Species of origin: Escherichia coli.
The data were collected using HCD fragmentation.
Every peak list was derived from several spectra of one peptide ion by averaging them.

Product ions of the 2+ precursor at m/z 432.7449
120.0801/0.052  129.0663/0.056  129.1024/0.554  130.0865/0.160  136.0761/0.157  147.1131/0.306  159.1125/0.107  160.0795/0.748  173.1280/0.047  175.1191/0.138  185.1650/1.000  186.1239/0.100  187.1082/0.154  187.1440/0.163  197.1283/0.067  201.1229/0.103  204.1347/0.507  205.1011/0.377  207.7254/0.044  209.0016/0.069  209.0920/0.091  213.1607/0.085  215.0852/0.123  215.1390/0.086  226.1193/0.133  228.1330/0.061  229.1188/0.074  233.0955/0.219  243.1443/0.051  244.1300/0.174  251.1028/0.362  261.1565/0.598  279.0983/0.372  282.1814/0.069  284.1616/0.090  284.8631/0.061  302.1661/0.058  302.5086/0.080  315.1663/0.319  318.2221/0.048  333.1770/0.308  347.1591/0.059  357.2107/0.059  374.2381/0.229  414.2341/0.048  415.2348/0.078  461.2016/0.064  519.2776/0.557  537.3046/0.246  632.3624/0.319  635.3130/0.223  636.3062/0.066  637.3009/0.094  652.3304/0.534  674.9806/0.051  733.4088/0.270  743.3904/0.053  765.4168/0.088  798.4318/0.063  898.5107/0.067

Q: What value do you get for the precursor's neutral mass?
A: Neutral mass = 2 × (m/z − 1.00728) = 863.475 Da.

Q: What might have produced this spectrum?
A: VIN[Deamidated]YLNK (prob. 99%)

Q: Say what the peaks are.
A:
| m/z | ion |
|---|---|
| 185.1650 | a2 |
| 261.1565 | y2 |
| 129.1024 | y1-H2O |
| 652.3304 | y5 |
| 147.1131 | y1 |
| 537.3046 | y4 |
| 374.2381 | y3 |
| 244.1300 | y2-NH3 |
| 130.0865 | y1-NH3 |
| 136.0761 | immonium Y |
| 765.4168 | y6 |
| 213.1607 | b2 |
| 357.2107 | y3-NH3 |
| 243.1443 | y2-H2O |

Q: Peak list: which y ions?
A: y1, y2, y3, y4, y5 and y6.

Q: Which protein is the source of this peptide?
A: Bacterioferritin (bfr, P0ABD3), residues 7 to 13.